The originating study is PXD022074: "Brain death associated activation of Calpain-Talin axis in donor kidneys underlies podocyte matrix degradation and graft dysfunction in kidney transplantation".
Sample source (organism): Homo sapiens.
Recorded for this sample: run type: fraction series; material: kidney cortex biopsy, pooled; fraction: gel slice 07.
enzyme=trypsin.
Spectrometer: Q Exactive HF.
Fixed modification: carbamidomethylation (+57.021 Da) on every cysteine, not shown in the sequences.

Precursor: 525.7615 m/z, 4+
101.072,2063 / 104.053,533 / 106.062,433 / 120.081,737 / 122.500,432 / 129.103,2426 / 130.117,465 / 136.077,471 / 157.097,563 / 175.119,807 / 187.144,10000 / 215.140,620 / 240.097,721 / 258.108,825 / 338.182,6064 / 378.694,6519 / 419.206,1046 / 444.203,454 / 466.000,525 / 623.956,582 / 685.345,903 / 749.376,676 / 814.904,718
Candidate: TIQEMQQKLEDFRDYR, probability 90%
Modified residues: none; Chemical formula: C90H142N26O30S; Mass error: +3.0 ppm; Explained intensity: 85%; Bond coverage: 7 of 15; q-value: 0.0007; Species: Homo sapiens; Neutral mass: 2099.017 Da
Ion assignments:
101.072,2063 = imm(Q) / 104.053,533 = imm(M) / 106.062,433 = ? / 120.081,737 = imm(F) / 122.500,432 = ? / 129.103,2426 = ? / 130.117,465 = ? / 136.077,471 = imm(Y) / 157.097,563 = ? / 175.119,807 = y1 / 187.144,10000 = a2 / 215.140,620 = b2 / 240.097,721 = int. QE-H2O / 258.108,825 = int. QE / 338.182,6064 = y2 / 378.694,6519 = y5(2+) / 419.206,1046 = int. DFR / 444.203,454 = ? / 466.000,525 = ? / 623.956,582 = ? / 685.345,903 = y10(2+) / 749.376,676 = y11(2+) / 814.904,718 = y12(2+)